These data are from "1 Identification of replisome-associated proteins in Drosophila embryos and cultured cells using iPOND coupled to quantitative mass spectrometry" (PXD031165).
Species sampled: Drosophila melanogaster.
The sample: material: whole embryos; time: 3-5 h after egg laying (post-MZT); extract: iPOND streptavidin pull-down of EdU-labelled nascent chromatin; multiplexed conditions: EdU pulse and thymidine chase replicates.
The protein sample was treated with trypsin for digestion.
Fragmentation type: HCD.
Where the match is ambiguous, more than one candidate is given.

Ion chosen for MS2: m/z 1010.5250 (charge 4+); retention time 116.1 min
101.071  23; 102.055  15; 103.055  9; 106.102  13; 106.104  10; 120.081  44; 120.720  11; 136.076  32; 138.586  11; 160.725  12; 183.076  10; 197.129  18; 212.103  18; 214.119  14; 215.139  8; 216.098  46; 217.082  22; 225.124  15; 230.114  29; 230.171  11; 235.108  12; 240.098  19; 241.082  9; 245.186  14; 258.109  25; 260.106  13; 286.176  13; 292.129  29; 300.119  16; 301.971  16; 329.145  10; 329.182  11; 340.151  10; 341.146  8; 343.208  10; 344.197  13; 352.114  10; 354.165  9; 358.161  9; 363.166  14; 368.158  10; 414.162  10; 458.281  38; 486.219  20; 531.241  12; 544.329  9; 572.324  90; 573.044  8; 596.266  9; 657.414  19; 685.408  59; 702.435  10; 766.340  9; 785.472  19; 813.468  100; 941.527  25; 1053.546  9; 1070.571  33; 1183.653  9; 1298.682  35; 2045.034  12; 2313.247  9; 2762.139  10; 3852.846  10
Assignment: (tmt)-LDNLQQEIDFLTALYQAELSQMQTQISETNVIL, probability 90%
Modifications: a TMT 6/10/11-plex tag on the N-terminus
Elemental formula: C175[13C]4H289N42[15N]O60S
Calculated monoisotopic mass: 4038.0710 Da
Error: -0.0 ppm
Matched intensity: 75%
Cleavages seen: 9 of 32
Protein match: Keratin, type II cytoskeletal 1 (KRT1, P04264)
Residues: 305-337
Species: Homo sapiens
Neutral mass: 4038.071 Da
Termini: one end was not made by the enzyme
Residues whose order the peaks leave open: L1-D2, F10-V31
Peak annotations: Imm-Q (101.071), Imm-E (102.055), Imm-F (120.081), Imm-Y (136.076), internal LT-H2O (197.129), internal QT-H2O (212.103), internal NV (214.119), internal LT (215.139), internal SQ (216.098), internal SE (217.082), internal QT (230.114), tag ion (230.171), internal QE-H2O (240.098), y2 (245.186), internal QE (258.109), internal QM (260.106), internal LTA (286.176), internal YQ (292.129), internal QAE (329.145), internal LSQ (329.182), internal EID-H2O (340.151), internal EID (358.161), internal YQA (363.166), b2 (458.281), internal QEID (486.219), a3 (544.329), b3 (572.324), a4 (657.414), b4 (685.408), a5 (785.472), b5 (813.468), b6 (941.527), b7-NH3 (1053.546), b7 (1070.571), b8 (1183.653), b9 (1298.682)